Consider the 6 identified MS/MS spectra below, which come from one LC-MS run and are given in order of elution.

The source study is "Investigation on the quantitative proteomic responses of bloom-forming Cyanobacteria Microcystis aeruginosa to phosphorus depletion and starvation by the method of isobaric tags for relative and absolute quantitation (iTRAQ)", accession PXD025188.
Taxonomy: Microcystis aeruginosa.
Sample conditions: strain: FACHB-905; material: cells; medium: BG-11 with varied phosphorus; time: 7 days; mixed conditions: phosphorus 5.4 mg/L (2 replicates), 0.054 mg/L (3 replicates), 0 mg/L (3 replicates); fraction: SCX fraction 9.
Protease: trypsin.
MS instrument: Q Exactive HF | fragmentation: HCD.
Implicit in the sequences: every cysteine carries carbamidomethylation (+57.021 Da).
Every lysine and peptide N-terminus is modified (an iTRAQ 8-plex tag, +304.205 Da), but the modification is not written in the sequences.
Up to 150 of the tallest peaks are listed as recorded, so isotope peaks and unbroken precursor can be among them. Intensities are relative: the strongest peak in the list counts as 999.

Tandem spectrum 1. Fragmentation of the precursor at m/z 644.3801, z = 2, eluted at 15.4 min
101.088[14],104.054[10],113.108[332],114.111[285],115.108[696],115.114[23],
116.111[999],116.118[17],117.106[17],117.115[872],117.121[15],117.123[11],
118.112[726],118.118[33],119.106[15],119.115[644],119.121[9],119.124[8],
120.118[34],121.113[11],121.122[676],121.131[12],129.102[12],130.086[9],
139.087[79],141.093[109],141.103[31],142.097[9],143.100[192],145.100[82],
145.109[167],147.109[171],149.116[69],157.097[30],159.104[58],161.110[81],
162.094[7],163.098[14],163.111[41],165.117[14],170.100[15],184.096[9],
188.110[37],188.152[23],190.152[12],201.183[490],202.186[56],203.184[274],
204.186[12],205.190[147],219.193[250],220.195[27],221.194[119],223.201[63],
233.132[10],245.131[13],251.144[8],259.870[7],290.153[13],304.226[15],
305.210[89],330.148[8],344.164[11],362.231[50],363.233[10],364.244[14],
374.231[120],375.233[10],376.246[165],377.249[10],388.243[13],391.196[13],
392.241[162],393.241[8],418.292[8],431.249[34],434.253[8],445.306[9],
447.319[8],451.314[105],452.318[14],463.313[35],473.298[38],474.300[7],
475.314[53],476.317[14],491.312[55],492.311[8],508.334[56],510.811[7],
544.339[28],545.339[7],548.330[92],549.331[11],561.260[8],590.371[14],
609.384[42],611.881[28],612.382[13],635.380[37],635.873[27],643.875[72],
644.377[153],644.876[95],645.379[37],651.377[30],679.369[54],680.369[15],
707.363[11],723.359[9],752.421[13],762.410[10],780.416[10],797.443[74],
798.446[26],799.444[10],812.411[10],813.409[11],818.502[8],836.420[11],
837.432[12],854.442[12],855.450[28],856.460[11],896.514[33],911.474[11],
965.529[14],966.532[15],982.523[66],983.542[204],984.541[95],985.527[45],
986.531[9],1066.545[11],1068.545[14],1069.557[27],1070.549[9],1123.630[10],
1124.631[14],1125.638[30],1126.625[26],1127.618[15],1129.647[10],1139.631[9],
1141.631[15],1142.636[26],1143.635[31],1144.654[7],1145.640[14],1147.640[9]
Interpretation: SVGMTGK
How sure: near certain, 98%
Theoretical neutral mass: 1286.7478 Da | Backbone bonds with an ion: 6 of 6 | Precursor neutral mass: 1286.746 Da
Explained peaks: 104.054 immonium M, 113.108 reporter, 114.111 reporter, 115.108 reporter, 115.114 reporter, 116.111 reporter, 116.118 reporter, 117.106 reporter, 117.115 reporter, 117.121 reporter, 118.112 reporter, 118.118 reporter, 119.106 reporter, 119.115 reporter, 119.121 reporter, 120.118 reporter, 121.113 reporter, 121.122 reporter, 305.210 tag ion, 364.244 a1, 392.241 b1, 451.314 y1, 452.318 y1 13C, 463.313 a2, 473.298 b2-H2O, 474.300 b2-H2O 13C, 491.312 b2, 492.311 b2 13C, 508.334 y2, 548.330 b3, 549.331 b3 13C, 609.384 y3, 644.377 prec²⁺, 644.876 prec²⁺ 13C, 645.379 prec²⁺ 13C2, 651.377 a4, 679.369 b4, 680.369 b4 13C, 752.421 a5, 762.410 b5-H2O, 780.416 b5, 797.443 y5, 798.446 y5 13C, 799.444 y5 13C2, 837.432 b6, 896.514 y6

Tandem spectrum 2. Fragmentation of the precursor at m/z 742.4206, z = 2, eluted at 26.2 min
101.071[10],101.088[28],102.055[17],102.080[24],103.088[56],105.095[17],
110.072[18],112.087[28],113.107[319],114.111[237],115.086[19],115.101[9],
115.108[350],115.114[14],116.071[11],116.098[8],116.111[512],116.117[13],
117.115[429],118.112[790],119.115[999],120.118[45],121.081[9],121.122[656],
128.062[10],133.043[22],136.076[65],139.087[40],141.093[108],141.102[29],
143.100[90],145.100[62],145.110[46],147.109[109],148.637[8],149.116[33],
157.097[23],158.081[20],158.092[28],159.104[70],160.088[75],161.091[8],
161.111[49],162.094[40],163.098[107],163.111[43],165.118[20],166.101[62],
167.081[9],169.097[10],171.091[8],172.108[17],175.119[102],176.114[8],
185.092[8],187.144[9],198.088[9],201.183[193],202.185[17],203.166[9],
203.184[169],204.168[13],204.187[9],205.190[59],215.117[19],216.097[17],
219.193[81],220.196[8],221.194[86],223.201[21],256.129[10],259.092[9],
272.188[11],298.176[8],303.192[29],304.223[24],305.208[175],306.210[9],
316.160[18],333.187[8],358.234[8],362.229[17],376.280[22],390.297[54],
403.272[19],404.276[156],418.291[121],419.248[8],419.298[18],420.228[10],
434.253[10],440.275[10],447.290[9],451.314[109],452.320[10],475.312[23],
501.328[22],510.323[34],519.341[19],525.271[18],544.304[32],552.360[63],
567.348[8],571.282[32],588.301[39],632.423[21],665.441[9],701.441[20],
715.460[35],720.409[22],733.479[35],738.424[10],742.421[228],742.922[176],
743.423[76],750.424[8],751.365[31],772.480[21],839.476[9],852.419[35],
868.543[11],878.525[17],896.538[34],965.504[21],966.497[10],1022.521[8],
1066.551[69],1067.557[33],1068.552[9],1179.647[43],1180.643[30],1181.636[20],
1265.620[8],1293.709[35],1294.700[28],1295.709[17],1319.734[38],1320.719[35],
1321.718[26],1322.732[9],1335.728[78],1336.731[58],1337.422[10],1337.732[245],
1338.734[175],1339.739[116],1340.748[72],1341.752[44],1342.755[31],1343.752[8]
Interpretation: LTITYPASTGR
How sure: near certain, 99%
Theoretical neutral mass: 1482.8349 Da | Backbone bonds with an ion: 8 of 10 | Precursor neutral mass: 1482.827 Da
Explained peaks: 112.087 immonium R-NH3, 113.107 reporter, 114.111 reporter, 115.108 reporter, 115.114 reporter, 116.111 reporter, 116.117 reporter, 117.115 reporter, 118.112 reporter, 119.115 reporter, 120.118 reporter, 121.122 reporter, 136.076 immonium Y, 158.092 y1-NH3, 175.119 y1, 215.117 y2-NH3, 256.129 int PAS, 316.160 y3-NH3, 333.187 y3, 390.297 a1, 418.291 b1, 419.298 b1 13C, 420.228 y4, 501.328 b2-H2O, 519.341 b2, 525.271 y10-NH3²⁺, 571.282 y6-NH3, 588.301 y6, 632.423 b3, 715.460 b4-H2O, 733.479 b4, 742.421 prec²⁺, 742.922 prec²⁺ 13C, 743.423 prec²⁺ 13C2, 751.365 y7, 852.419 y8, 868.543 a5, 878.525 b5-H2O, 896.538 b5, 965.504 y9, 1066.551 y10, 1067.557 y10 13C, 1068.552 y10 13C2

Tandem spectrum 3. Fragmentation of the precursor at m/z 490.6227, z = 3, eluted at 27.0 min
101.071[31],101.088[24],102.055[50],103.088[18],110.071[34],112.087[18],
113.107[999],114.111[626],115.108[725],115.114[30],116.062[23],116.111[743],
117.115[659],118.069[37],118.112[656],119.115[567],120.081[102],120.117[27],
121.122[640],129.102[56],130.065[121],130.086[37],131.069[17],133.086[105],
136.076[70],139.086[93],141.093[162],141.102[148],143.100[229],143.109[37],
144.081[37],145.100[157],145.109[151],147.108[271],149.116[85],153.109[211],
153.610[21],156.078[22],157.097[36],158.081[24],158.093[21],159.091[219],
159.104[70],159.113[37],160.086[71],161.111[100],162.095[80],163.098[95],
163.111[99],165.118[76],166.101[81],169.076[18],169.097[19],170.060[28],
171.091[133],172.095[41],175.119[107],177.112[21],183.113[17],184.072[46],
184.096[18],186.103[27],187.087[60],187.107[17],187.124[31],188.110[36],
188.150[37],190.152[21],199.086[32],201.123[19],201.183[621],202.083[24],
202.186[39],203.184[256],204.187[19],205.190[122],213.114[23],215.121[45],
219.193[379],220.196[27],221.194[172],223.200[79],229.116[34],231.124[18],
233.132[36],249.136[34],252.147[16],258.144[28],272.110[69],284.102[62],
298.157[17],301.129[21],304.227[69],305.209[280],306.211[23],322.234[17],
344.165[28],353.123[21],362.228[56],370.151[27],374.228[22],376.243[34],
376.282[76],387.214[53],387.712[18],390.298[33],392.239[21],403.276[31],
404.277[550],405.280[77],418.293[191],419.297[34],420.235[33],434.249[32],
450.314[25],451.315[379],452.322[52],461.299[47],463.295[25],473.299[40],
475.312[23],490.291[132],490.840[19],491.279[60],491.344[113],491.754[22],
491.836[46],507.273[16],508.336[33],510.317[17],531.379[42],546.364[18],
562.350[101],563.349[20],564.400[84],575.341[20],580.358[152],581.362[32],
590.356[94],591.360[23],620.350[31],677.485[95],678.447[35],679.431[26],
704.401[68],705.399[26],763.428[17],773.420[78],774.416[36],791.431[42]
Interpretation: VWNSVEK
How sure: near certain, 98%
Theoretical neutral mass: 1468.8499 Da | Backbone bonds with an ion: 6 of 6 | Precursor neutral mass: 1468.846 Da
Explained peaks: 102.055 immonium E, 113.107 reporter, 114.111 reporter, 115.108 reporter, 115.114 reporter, 116.111 reporter, 117.115 reporter, 118.112 reporter, 119.115 reporter, 120.117 reporter, 121.122 reporter, 159.091 immonium W, 305.209 tag ion, 306.211 tag ion 13C, 376.282 a1, 404.277 b1, 405.280 b1 13C, 451.315 y1, 452.322 y1 13C, 562.350 y2-H2O, 563.349 y2-H2O 13C, 580.358 y2, 581.362 y2 13C, 590.356 b2, 591.360 b2 13C, 679.431 y3, 704.401 b3, 705.399 b3 13C, 773.420 b4-H2O, 774.416 b4-H2O 13C, 791.431 b4

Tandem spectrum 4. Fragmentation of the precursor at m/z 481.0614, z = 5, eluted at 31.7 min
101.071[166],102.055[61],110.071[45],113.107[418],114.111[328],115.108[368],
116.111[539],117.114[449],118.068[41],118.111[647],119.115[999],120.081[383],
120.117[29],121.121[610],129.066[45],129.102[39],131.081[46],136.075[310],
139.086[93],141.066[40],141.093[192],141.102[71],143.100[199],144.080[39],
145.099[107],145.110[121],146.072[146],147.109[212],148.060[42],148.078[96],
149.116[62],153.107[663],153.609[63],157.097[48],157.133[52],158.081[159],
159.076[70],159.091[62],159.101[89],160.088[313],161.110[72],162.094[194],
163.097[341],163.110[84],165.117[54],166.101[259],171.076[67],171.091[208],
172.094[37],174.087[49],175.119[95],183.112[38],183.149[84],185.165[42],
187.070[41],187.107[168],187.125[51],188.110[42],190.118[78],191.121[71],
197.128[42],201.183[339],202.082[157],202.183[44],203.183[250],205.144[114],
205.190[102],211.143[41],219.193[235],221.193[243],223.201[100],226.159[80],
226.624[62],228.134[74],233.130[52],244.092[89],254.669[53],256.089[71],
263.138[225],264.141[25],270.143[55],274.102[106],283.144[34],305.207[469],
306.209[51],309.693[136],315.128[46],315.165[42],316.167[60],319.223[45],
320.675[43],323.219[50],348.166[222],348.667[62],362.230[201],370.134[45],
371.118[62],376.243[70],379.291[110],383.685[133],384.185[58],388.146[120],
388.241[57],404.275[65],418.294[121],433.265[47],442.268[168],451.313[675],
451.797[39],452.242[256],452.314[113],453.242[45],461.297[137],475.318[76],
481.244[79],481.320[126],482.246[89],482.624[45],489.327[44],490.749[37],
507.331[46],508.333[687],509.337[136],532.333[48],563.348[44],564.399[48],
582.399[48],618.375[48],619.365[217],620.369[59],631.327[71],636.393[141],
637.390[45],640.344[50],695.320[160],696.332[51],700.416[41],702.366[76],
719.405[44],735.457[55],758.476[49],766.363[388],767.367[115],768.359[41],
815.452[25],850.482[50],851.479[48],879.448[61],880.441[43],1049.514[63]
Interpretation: M(ox)QDAITSVINSADVQGK
How sure: near certain, 99%
Theoretical neutral mass: 2400.2780 Da | Backbone bonds with an ion: 9 of 16 | Precursor neutral mass: 2400.271 Da
Explained peaks: 101.071 immonium Q, 113.107 reporter, 114.111 reporter, 115.108 reporter, 116.111 reporter, 117.114 reporter, 118.111 reporter, 119.115 reporter, 120.117 reporter, 121.121 reporter, 226.159 y1²⁺, 254.669 y2²⁺, 256.089 int SAD-H2O, 274.102 int SAD, 305.207 tag ion, 306.209 tag ion 13C, 315.128 int QDA, 315.165 int INS, 451.313 y1, 452.242 b1, 452.314 y1 13C, 453.242 b1 13C, 508.333 y2, 509.337 y2 13C, 618.375 y3-H2O, 619.365 y3-NH3, 620.369 y3-NH3 13C, 631.327 b3-CH4SO, 636.393 y3, 695.320 b3, 702.366 b4-CH4SO, 735.457 y4, 766.363 b4, 767.367 b4 13C, 815.452 b5-CH4SO, 850.482 y5, 851.479 y5 13C, 879.448 b5, 1049.514 b7-H2O

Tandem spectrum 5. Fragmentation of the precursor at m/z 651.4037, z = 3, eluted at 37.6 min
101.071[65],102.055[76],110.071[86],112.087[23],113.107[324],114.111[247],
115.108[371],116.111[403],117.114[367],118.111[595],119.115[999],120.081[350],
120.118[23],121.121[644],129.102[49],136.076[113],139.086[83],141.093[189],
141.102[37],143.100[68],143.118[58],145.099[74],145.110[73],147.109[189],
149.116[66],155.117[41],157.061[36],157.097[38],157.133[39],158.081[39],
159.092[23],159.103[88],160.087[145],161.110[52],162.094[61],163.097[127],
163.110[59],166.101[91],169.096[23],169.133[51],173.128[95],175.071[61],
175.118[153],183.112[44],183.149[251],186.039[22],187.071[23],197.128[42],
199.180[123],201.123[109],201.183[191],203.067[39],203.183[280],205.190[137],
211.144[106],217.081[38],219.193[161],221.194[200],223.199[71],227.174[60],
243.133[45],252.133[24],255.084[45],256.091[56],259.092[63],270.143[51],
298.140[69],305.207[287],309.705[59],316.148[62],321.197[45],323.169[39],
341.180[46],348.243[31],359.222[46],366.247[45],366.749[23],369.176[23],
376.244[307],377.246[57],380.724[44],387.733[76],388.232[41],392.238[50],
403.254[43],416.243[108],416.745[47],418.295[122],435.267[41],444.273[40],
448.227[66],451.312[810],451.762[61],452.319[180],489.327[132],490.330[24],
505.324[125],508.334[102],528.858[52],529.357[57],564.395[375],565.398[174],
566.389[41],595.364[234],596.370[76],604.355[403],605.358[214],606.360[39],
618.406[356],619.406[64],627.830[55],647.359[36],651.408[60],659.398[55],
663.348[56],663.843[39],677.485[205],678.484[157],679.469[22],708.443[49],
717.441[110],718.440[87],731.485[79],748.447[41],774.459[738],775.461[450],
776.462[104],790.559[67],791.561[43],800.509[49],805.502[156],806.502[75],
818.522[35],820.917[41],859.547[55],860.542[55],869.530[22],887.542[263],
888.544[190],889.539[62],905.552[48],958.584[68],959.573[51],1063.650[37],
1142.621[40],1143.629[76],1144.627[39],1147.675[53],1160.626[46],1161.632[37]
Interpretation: SILISSLEPLSGK
How sure: near certain, 99%
Theoretical neutral mass: 1951.1815 Da | Backbone bonds with an ion: 11 of 12 | Precursor neutral mass: 1951.189 Da
Explained peaks: 102.055 immonium E, 113.107 reporter, 114.111 reporter, 115.108 reporter, 116.111 reporter, 117.114 reporter, 118.111 reporter, 119.115 reporter, 120.118 reporter, 121.121 reporter, 305.207 tag ion, 392.238 b1, 403.254 y5²⁺, 451.312 y1, 452.319 y1 13C, 505.324 b2, 508.334 y2, 595.364 y3, 596.370 y3 13C, 618.406 b3, 619.406 b3 13C, 708.443 y4, 731.485 b4, 800.509 b5-H2O, 805.502 y5, 806.502 y5 13C, 818.522 b5, 887.542 b6-H2O, 888.544 b6-H2O 13C, 905.552 b6, 1147.675 b8

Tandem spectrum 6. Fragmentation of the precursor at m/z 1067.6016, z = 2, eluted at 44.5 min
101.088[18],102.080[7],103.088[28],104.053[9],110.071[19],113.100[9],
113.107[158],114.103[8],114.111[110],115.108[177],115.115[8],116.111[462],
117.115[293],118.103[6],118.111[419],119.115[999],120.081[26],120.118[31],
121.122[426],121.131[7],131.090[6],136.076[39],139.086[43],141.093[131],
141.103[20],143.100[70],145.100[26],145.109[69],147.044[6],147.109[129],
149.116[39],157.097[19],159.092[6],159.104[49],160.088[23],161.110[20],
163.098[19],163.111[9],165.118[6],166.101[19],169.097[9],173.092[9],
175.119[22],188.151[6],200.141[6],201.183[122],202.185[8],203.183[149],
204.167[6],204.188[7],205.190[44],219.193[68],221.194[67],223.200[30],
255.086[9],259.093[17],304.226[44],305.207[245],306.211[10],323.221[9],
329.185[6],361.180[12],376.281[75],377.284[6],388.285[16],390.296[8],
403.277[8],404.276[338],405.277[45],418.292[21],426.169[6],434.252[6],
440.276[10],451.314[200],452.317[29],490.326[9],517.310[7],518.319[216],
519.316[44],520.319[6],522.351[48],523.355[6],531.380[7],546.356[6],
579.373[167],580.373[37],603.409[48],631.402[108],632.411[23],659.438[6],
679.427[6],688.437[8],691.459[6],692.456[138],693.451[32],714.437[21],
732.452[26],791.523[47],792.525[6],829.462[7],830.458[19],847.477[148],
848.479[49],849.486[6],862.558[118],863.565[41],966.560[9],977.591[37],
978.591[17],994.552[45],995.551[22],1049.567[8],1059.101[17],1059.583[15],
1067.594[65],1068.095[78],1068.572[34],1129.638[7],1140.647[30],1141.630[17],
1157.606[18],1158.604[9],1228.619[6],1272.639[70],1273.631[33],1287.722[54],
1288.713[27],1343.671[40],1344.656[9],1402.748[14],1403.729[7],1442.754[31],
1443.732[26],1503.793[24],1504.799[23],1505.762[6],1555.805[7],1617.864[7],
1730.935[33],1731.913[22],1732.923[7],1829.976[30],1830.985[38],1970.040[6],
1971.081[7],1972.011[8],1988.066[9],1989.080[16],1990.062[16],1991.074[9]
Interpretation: VNLTDFYDAVLGAK
How sure: near certain, 99%
Theoretical neutral mass: 2133.1931 Da | Backbone bonds with an ion: 13 of 13 | Precursor neutral mass: 2133.189 Da
Explained peaks: 113.107 reporter, 114.103 reporter, 114.111 reporter, 115.108 reporter, 115.115 reporter, 116.111 reporter, 117.115 reporter, 118.103 reporter, 118.111 reporter, 119.115 reporter, 120.118 reporter, 121.122 reporter, 136.076 immonium Y, 376.281 a1, 377.284 a1 13C, 404.276 b1, 405.277 b1 13C, 451.314 y1, 452.317 y1 13C, 490.326 a2, 518.319 b2, 522.351 y2, 523.355 y2 13C, 579.373 y3, 580.373 y3 13C, 603.409 a3, 631.402 b3, 632.411 b3 13C, 692.456 y4, 714.437 b4-H2O, 732.452 b4, 791.523 y5, 792.525 y5 13C, 829.462 b5-H2O, 830.458 b5-NH3, 847.477 b5, 848.479 b5 13C, 849.486 b5 13C2, 862.558 y6, 863.565 y6 13C, 977.591 y7, 978.591 y7 13C, 994.552 b6, 995.551 b6 13C, 1059.101 prec-NH3²⁺, 1067.594 prec²⁺, 1068.095 prec²⁺ 13C, 1140.647 y8, 1157.606 b7, 1158.604 b7 13C, 1272.639 b8, 1287.722 y9, 1343.671 b9, 1402.748 y10, 1442.754 b10, 1503.793 y11, 1504.799 y11 13C, 1555.805 b11, 1730.935 y13